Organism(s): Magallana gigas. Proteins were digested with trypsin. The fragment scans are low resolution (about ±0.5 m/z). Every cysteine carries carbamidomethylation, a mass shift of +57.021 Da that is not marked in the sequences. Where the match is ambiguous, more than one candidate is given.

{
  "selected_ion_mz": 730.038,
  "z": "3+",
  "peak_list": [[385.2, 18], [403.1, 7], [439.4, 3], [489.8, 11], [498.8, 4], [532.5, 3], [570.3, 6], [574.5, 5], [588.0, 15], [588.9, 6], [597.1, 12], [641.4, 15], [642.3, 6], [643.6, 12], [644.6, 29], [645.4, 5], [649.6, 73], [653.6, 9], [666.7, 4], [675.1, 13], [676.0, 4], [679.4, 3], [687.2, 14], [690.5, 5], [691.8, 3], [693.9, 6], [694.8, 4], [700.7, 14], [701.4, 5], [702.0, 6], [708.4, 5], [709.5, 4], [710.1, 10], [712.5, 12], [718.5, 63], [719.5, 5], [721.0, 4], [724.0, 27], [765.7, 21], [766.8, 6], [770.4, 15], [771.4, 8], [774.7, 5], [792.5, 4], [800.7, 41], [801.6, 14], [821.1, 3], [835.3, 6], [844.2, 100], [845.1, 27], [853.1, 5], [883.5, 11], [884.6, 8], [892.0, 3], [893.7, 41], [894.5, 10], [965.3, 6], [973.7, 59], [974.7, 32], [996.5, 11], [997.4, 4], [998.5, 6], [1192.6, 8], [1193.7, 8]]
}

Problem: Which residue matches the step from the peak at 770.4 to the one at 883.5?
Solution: The spacing of 113.1 matches leucine or isoleucine (L/I), whose residue mass is 113.1.

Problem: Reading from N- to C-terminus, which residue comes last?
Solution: Arginine (R)

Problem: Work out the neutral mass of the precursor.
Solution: Mass (neutral) 2187.092 Da, computed as (m/z − 1.00728) × 3.

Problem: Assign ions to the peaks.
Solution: 439.4 y(3) +TYR, 570.3 y(4) +M, 641.4 y(5) +A, 770.4 y(6) +E, 883.5 y(7) +I, 675.1 y(11)++, 800.7 y(13)++ +HN, 844.2 y(14)++ +S, 893.7 y(15)++ +V, 973.7 y(16)++ +C, 649.6 y(16)+++, 687.2 y(17)+++ +I, 403.1 b(3) +EIC, 653.6 b(11)++, 710.1 b(12)++ +I, 385.2 b(3)-H2O, 708.4 b(6)-H2O, 644.6 b(11)-H2O++, 998.5 b(17)-H2O++, 588.0 b(10)-H2O++ or y(10)-H2O++, 597.1 y(10)++ or b(10)++, 996.5 y(8) or b(8), 642.3 y(5) iso1, 771.4 y(6) iso1

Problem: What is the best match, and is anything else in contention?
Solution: EICVSHNRPVLIEAMTYR 99%

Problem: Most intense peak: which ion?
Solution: m/z 844.2 is y(14)++: the last 14 residues (SHNRPVLIEAMTYR), charge 2+.